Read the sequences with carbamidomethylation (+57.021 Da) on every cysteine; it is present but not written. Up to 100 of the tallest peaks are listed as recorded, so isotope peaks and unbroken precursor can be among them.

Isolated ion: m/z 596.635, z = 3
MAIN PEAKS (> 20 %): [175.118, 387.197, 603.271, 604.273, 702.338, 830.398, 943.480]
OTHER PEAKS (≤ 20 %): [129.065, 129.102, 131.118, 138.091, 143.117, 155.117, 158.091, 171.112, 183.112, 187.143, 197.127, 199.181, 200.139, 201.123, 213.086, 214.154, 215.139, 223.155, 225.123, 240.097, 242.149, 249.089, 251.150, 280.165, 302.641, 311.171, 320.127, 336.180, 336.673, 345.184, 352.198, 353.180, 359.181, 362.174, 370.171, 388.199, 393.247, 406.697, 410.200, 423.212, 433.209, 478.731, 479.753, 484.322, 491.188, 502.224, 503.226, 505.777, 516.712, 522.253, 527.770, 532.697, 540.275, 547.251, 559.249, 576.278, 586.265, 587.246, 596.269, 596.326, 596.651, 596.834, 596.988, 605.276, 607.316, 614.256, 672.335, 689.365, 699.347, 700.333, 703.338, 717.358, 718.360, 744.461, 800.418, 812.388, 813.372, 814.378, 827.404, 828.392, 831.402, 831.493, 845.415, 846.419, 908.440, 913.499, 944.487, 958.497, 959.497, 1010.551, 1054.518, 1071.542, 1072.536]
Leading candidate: ITM(ox)ANGIQLQVTDPDR
Confidence: 99%
Formula: C74H126N22O27S | Share of listed intensity explained: 72% | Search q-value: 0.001 | From protein: Uncharacterized protein (NVIE_016740, A0A060HS03) | Protein positions: 339-354 | Cleavage: one end was not made by the enzyme
Fragment assignments: [(143.12, "internal GI-CO"), (158.09, "y1-NH3"), (171.11, "internal GI"), (175.12, "y1"), (183.11, "internal VT-H2O"), (187.14, "a2"), (197.13, "b2-H2O"), (201.12, "internal VT"), (213.09, "internal DP"), (214.15, "internal IQ-CO"), (215.14, "b2"), (242.15, "internal IQ"), (249.09, "internal TM(ox)"), (320.13, "internal TM(ox)A"), (362.17, "b3"), (370.17, "y3-NH3"), (387.20, "y3"), (388.20, "y3 iso1"), (406.70, "y7-H2O^2"), (433.21, "b4"), (502.22, "y4"), (503.23, "y4 iso1"), (540.28, "b6-CH4SO"), (547.25, "b5"), (586.27, "b6-H2O"), (587.25, "b6-NH3"), (603.27, "y5"), (604.27, "y5 iso1"), (605.28, "y5 iso2"), (689.37, "a7"), (699.35, "b7-H2O"), (700.33, "b7-NH3"), (702.34, "y6"), (703.34, "y6 iso1"), (717.36, "b7"), (718.36, "b7 iso1"), (812.39, "y7-H2O"), (813.37, "y7-NH3"), (814.38, "y7-NH3 iso1"), (827.40, "b8-H2O"), (828.39, "b8-NH3"), (830.40, "y7"), (831.40, "y7 iso1"), (845.42, "b8"), (846.42, "b8 iso1"), (943.48, "y8"), (944.49, "y8 iso1"), (958.50, "b9"), (959.50, "b9 iso1"), (1054.52, "y9-NH3"), (1071.54, "y9"), (1072.54, "y9 iso1")]

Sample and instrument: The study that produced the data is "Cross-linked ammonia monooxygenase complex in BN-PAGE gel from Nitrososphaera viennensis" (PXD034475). Species of origin: Nitrososphaera viennensis EN76. The sample: strain: EN76; material: membrane protein complex (ammonia monooxygenase band); treatment: DSSO cross-linking; medium: freshwater medium with ammonium chloride and pyruvate, continuous culture; extract: DDM membrane extract, BN-PAGE band 7. The peptides come from proteins digested with trypsin. The instrument was Q Exactive HF, and the fragmentation method was HCD.